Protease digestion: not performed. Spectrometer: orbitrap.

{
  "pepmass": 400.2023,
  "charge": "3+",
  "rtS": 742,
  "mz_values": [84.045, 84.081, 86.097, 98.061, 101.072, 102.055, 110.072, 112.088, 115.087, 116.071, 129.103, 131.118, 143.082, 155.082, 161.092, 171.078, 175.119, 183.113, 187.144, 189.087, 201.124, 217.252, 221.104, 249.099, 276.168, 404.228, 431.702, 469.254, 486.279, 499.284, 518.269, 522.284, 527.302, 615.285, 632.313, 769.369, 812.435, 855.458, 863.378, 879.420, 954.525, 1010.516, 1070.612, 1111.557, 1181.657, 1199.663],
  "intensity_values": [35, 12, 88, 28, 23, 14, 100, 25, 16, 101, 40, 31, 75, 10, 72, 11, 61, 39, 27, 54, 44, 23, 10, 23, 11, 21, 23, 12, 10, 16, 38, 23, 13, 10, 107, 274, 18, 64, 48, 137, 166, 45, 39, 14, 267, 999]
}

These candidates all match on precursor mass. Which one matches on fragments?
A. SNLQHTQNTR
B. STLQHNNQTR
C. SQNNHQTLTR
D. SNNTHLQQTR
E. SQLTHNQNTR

B, STLQHNNQTR. The b and y ion matches total 4 for A, 9 for B, 3 for C, 4 for D and 6 for E.

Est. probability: 0.99
Fragment ions:
Imm-Q-NH3 84.045
Imm-L/I 86.097
Imm-Q 101.072
Imm-H 110.072
Imm-R-NH3 112.088
a2 161.092
b2-H2O 171.078
y1 175.119
b2 189.087
y2 276.168
y3 404.228
y4 518.269
y5-NH3 615.285
y5 632.313
y6 769.369
y7-H2O 879.420
y8 1010.516
y9 1111.557